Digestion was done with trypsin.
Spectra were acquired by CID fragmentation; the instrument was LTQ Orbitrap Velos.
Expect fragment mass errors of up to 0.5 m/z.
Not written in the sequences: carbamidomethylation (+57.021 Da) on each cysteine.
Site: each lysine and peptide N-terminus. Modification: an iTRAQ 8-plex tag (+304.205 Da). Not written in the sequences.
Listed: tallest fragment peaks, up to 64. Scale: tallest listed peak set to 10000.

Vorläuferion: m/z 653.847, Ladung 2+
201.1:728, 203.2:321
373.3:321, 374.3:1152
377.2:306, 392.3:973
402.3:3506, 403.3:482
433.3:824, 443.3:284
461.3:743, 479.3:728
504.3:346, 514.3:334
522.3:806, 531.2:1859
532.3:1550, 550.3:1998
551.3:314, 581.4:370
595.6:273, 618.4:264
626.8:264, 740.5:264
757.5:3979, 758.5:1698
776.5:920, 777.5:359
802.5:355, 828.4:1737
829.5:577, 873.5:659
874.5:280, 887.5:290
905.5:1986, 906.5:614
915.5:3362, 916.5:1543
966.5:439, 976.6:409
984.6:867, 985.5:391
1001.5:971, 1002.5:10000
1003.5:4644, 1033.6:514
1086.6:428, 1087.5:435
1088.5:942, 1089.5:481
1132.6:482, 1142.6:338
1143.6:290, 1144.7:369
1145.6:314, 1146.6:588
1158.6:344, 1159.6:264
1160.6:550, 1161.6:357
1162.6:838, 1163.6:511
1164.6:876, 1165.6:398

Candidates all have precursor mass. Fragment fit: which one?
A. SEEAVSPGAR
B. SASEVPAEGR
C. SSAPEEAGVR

(C)

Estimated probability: 99%
Identified fragments:
402.3	y4
531.2	y5
757.5	y7
828.4	y8
915.5	y9
392.3	b1
479.3	b2
550.3	b3
776.5	b5
905.5	b6
976.6	b7
1033.6	b8
1132.6	b9
514.3	y5-NH3
461.3	b2-H2O
887.5	b6-H2O
522.3	a3
403.3	y4 iso1
551.3	b3 iso1
777.5	b5 iso1
829.5	y8 iso1
906.5	b6 iso1
916.5	y9 iso1